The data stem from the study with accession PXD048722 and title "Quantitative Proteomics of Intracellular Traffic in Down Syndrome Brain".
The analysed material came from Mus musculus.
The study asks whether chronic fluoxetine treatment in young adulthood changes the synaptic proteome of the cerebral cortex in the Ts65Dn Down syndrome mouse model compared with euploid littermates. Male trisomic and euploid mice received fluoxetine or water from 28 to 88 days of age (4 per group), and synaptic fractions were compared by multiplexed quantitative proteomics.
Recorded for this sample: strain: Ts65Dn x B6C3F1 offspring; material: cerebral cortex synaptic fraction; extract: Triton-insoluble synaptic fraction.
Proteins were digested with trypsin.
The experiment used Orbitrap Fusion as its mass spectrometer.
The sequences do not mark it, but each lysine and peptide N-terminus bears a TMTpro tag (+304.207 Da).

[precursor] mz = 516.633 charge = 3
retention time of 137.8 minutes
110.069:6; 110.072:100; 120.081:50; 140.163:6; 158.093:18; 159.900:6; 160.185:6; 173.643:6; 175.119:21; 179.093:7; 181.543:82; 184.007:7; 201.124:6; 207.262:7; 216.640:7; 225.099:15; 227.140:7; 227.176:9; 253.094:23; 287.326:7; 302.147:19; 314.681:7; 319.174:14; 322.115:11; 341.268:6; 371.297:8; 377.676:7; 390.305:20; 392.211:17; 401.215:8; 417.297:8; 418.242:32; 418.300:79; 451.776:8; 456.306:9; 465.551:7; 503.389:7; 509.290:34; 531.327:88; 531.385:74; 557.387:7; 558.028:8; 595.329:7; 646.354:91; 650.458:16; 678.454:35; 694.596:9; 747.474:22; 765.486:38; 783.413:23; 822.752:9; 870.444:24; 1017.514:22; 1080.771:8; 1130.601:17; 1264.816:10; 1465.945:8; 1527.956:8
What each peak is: 110.072 [imm. H]; 120.081 [imm. F]; 158.093 [y1-NH3+]; 175.119 [y1+]; 225.099 [int. SH]; 253.094 [int. HD]; 302.147 [y3-NH3+]; 319.174 [y3+]; 390.305 [a1+]; 392.211 [y7++]; 401.215 [y4-NH3+]; 418.242 [y4+]; 418.300 [b1+]; 451.776 [b5++]; 503.389 [a2+]; 509.290 [b6++]; 531.327 [y5+]; 531.385 [b2+]; 646.354 [y6+]; 650.458 [a3+]; 678.454 [b3+]; 747.474 [b4-H2O+]; 765.486 [b4+]; 783.413 [y7+]; 870.444 [y8+]; 1017.514 [y9+]; 1130.601 [y10+]
Possible peptides:
1. LLFSHDLVSGR: 99%
Modifications: only the fixed ones; Molecular formula: C64[13C]7H115N17[15N]2O19; Explained intensity: 75%; Bonds covered: 9 of 10; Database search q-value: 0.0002; Observed mass: 1546.877 Da; Residues the ladder does not order: S9-G10